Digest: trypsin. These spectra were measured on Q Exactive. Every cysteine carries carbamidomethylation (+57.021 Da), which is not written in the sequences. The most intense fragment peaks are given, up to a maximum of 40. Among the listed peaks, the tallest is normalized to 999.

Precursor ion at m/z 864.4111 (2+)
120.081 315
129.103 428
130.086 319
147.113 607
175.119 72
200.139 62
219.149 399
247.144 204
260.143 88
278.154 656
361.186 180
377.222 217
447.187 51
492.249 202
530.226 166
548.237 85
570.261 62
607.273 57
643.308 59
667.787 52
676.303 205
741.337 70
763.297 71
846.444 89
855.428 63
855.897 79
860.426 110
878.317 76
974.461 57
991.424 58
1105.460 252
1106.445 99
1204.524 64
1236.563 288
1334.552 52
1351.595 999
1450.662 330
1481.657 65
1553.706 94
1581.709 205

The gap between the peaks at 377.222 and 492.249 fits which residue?
The match is aspartate (D): gap 115.027, residue mass 115.027.

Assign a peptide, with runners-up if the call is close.
FVNIDRDNFDDVMK, firm, 99%

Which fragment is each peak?
120.081: immonium F, 129.103: y(1)-H2O, 130.086: y(1)-NH3, 147.113: y(1), 219.149: a(2), 247.144: b(2), 260.143: y(2)-H2O, 278.154: y(2), 361.186: b(3), 377.222: y(3), 492.249: y(4), 570.261: y(9)++, 607.273: y(5), 667.787: b(11)-NH3++, 676.303: b(11)++, 741.337: y(12)++, 855.897: precursor-NH3++, 860.426: b(7), 974.461: b(8), 1236.563: b(10), 1334.552: b(11)-NH3, 1351.595: b(11), 1450.662: b(12), 1481.657: y(12), 1553.706: a(13), 1581.709: b(13)